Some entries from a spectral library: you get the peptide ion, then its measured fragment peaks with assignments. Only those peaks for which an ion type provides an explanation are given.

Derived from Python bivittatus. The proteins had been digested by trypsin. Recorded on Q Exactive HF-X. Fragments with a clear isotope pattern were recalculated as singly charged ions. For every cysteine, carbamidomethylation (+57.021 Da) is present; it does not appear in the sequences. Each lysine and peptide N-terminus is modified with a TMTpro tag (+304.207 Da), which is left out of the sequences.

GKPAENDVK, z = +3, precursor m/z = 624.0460
305.215	22	whole tag
362.236	6	b1+
451.320	29	y1+
527.211	4	internal-PAEND
550.389	28	y2+
665.414	7	y3+
766.543	9	a2+
779.458	9	y4+
794.538	19	b2+
908.502	6	y5+
1076.591	42	y7+
1091.671	7	b5+
1320.741	41	b7+
1419.811	8	b8+
1870.120	100	p+
Reliability: confident, 99%